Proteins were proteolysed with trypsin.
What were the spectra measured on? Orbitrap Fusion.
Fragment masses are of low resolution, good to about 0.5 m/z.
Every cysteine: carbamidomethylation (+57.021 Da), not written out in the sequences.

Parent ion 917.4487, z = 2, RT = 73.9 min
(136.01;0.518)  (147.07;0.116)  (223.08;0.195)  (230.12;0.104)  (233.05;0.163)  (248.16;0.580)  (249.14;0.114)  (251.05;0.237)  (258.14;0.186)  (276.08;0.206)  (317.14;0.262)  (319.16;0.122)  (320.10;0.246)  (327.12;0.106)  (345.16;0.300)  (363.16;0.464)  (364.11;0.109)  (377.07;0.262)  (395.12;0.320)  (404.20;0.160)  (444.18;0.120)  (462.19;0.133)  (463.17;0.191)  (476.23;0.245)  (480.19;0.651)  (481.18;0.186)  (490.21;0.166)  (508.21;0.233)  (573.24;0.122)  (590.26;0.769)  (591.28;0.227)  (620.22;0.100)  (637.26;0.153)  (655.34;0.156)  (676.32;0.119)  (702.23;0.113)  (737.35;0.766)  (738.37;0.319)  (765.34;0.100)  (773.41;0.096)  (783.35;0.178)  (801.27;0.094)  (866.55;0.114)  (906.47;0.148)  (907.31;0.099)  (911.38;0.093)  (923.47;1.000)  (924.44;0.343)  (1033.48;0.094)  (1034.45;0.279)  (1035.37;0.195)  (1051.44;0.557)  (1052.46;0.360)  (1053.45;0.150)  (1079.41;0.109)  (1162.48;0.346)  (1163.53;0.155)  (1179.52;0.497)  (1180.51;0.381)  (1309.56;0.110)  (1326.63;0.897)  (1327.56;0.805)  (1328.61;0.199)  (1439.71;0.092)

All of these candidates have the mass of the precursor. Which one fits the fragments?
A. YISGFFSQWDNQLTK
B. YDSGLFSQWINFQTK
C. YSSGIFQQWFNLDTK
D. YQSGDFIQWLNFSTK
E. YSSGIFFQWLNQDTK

C, sequence YSSGIFQQWFNLDTK. Matched b and y ions by option: 3 for A, 3 for B, 18 for C, 2 for D and 11 for E.

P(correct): 0.99
Assignments:
y1: 147.07
a2: 223.08
y2-H2O: 230.12
b2-H2O: 233.05
y2: 248.16
b2: 251.05
b3-H2O: 320.10
y3-H2O: 345.16
y3: 363.16
y3 isotope: 364.11
b4-H2O: 377.07
b4: 395.12
y7++: 462.19
y4: 476.23
a5: 480.19
b5-H2O: 490.21
b5: 508.21
y5-NH3: 573.24
y5: 590.26
y5 isotope: 591.28
b6-H2O: 637.26
b6: 655.34
y6: 737.35
y6 isotope: 738.37
b7-H2O: 765.34
b7: 783.35
b8: 911.38
y7: 923.47
y7 isotope: 924.44
y8-H2O: 1033.48
y8-NH3: 1034.45
y8-NH3 isotope: 1035.37
y8: 1051.44
y8 isotope: 1052.46
b9-H2O: 1079.41
y9-NH3: 1162.48
y9-NH3 isotope: 1163.53
y9: 1179.52
y9 isotope: 1180.51
y10-NH3: 1309.56
y10: 1326.63
y10 isotope: 1327.56
y11: 1439.71